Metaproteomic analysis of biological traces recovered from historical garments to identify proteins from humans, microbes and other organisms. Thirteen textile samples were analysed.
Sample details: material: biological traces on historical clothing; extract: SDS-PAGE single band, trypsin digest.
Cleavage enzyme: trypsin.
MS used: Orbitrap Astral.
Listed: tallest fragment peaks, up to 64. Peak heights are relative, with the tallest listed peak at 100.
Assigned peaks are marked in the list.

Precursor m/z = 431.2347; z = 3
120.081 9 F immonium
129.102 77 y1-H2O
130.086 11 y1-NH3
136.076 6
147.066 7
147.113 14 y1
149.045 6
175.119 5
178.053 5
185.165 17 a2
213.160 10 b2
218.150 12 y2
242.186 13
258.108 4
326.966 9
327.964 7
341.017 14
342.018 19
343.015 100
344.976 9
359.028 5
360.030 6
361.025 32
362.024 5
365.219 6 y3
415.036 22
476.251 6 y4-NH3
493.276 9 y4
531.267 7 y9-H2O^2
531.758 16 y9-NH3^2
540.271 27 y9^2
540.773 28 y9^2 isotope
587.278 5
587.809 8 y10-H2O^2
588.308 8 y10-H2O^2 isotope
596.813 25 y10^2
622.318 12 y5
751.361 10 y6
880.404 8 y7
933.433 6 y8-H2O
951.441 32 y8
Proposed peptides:
* VLKAEEEQFAK - confident, 99%
Modified residues: none | Matched intensity: 56% | Bond coverage: 10 of 10 | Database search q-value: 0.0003